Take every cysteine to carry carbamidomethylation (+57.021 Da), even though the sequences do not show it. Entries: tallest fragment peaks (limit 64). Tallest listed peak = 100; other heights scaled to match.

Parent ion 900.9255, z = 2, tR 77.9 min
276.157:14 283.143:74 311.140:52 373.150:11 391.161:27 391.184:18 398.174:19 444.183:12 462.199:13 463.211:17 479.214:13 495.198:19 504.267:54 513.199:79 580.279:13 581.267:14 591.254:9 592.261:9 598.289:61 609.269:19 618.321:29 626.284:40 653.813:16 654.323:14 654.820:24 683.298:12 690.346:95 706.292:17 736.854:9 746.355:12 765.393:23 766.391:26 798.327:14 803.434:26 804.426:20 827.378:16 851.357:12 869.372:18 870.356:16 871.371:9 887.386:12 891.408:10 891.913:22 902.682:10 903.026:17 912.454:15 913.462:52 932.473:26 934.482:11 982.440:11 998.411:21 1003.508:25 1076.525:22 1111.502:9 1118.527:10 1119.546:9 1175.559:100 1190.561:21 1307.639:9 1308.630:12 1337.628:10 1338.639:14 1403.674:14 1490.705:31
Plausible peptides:
1) FYSDIGDAELWIDEK | firm, 99%
Elemental formula: C83H117N17O28
Error: +6.1 ppm
Explained intensity: 59%
Bonds covered: 13 of 14
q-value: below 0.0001
Neutral mass: 1799.836 Da
Order not shown by the fragments: E14-K15
Annotation:
276.157 14 y2
283.143 74 a2
311.140 52 b2
373.150 11 ?
391.161 27 ?
391.184 18 y3
398.174 19 b3
444.183 12 ?
462.199 13 ?
463.211 17 ?
479.214 13 YSDI internal
495.198 19 ?
504.267 54 y4
513.199 79 b4
580.279 13 ?
581.267 14 ?
591.254 9 ?
592.261 9 ?
598.289 61 a5
609.269 19 ?
618.321 29 ?
626.284 40 b5
653.813 16 ?
654.323 14 ?
654.820 24 ?
683.298 12 b6
690.346 95 y5
706.292 17 ?
736.854 9 y13-H2O 2+
746.355 12 ?
765.393 23 ?
766.391 26 ?
798.327 14 b7
803.434 26 y6
804.426 20 ?
827.378 16 y14 2+
851.357 12 b8-H2O
869.372 18 b8
870.356 16 ?
871.371 9 ?
887.386 12 ?
891.408 10 ?
891.913 22 precursor-H2O 2+
902.682 10 ?
903.026 17 ?
912.454 15 ?
913.462 52 ?
932.473 26 y7
934.482 11 ?
982.440 11 ?
998.411 21 b9
1003.508 25 y8
1076.525 22 ?
1111.502 9 b10
1118.527 10 y9
1119.546 9 ?
1175.559 100 y10
1190.561 21 ?
1307.639 9 ?
1308.630 12 ?
1337.628 10 ?
1338.639 14 ?
1403.674 14 y12
1490.705 31 y13

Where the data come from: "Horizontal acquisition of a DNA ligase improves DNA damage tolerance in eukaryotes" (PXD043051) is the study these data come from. The sample was sourced from Adineta vaga. Recorded for this sample: material: whole animal soluble protein extract. Digestion: trypsin. Measured on timsTOF Pro.